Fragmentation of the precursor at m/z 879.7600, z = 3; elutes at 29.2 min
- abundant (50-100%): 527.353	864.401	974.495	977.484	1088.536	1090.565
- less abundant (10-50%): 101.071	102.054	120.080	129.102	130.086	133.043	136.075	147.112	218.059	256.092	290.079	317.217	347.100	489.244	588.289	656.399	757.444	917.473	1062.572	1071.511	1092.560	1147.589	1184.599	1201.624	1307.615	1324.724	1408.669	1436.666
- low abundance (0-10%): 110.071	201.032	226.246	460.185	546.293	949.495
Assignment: GC(cam)TLRFELLGC(cam)ELNGC(cam)TEPLGLK
Match confidence: high
Chemical formula: C112H185N31O36S3 | Precursor error: -6.8 ppm | Intensity explained: 91% | Neutral mass: 2636.258 Da | Order taken from the database: G1-C2, T3-R5, F6-E7, P19-L20, G21-L22
Peak annotations: y5 = 527.353 | b8 = 977.484 | b9 = 1090.565 | y9 = 974.495 | y10 = 1088.536 | b7 = 864.401 | b10 = 1147.589 | imm. C(cam) = 133.043 | y3 = 317.217 | b2 = 218.059 | b12 = 1436.666 | y7 = 757.444 | y11 = 1201.624 | y1 = 147.112 | a9 = 1062.572 | y1-H2O = 129.102 | GC(cam)E internal = 347.100 | y10-NH3 = 1071.511 | y8 = 917.473 | imm. E = 102.054 | imm. F = 120.080 | C(cam)E internal = 290.079 | b11 = 1307.615 | b5 = 588.289 | y1-NH3 = 130.086 | y6 = 656.399 | b8(2+) = 489.244 | a12 = 1408.669 | y11-NH3 = 1184.599 | LGC(cam)E internal = 460.185 | a8 = 949.495

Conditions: Protein cleavage by trypsin. Spectrometer: Orbitrap Exploris 480.